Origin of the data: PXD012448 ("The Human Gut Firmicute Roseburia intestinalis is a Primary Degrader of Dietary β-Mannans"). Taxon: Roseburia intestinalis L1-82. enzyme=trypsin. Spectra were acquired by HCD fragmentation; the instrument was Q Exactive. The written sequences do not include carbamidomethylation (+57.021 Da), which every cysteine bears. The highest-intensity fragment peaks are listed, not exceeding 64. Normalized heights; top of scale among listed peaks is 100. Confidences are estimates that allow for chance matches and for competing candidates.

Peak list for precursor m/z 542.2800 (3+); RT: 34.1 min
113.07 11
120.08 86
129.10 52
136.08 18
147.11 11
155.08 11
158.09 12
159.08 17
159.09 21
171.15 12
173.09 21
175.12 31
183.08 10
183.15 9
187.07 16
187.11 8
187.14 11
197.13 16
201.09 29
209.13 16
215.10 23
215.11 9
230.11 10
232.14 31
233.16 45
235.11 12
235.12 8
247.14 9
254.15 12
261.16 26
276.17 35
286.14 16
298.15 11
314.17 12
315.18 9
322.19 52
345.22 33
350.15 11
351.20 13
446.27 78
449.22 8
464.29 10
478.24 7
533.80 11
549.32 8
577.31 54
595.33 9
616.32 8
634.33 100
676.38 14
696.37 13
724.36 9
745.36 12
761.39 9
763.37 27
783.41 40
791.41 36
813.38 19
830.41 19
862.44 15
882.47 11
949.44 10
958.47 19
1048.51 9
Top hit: KWYVVDAEGMTLGR
Conf.: 99%
Calculated monoisotopic mass: 1623.8079 Da
Mass error: +6.3 ppm
Backbone bonds with an ion: 12 of 13
Protein: Large ribosomal subunit protein uL13 (rplM, C7G8L1)
Location: 14-27
Observed mass: 1623.818 Da
Stretches of unproven order: K1-W2
Fragment ions: {"imm Y": 136.08, "b2^2": 158.09, "int DA-CO": 159.08, "imm W": 159.09, "int AE-CO": 173.09, "y1": 175.12, "int AE-H2O": 183.08, "int DA": 187.07, "int VD-CO": 187.11, "int AE": 201.09, "int VD": 215.10, "y2-NH3": 215.11, "y2": 232.14, "int VDA": 286.14, "b2-NH3": 298.15, "int VVD": 314.17, "b2": 315.18, "y3": 345.22, "int WY": 350.15, "y4": 446.27, "int WYV": 449.22, "b3": 478.24, "a4": 549.32, "b4": 577.31, "y6-H2O": 616.32, "y6": 634.33, "b5": 676.38, "y7-H2O": 745.36, "y7": 763.37, "b6": 791.41, "b7": 862.44, "y9": 949.44, "b9": 1048.51}